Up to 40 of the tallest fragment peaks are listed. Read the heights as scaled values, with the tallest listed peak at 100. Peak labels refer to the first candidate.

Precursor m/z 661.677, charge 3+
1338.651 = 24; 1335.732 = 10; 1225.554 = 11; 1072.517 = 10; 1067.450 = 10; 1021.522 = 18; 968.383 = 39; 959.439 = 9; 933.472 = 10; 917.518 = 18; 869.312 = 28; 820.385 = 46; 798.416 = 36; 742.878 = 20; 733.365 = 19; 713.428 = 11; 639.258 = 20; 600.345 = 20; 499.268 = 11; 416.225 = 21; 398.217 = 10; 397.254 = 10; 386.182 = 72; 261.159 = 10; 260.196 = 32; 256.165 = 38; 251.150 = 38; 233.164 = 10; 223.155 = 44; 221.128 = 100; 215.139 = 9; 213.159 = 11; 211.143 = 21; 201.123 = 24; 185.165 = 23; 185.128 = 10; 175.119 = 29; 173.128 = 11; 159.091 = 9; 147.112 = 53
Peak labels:
- 147.11: y1 +K
- 260.20: y2 +L
- 397.25: y3 +H
- 733.37: y7
- 820.39: y8 +S
- 933.47: y9 +L
- 742.88: y13++
- 386.18: b3 +TFH
- 499.27: b4 +I
- 221.13: a2
- 398.22: internal FHI
Peptide call: TFHIFYQLLSGAGEHLK with a sodium ion in place of a proton (+21.982 Da) (unlocalised) (prob. 90%)
Protein: Myosin-10 (Myh10, Q61879) | Measured neutral mass: 1982.009 Da

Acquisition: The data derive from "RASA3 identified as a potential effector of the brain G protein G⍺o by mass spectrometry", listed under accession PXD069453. Sampled organism(s): Mus musculus. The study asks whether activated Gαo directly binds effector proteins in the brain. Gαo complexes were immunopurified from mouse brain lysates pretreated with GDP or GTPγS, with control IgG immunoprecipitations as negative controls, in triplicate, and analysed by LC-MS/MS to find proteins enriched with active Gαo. Proteins were cut into peptides with trypsin. The spectra were recorded on Q Exactive Plus.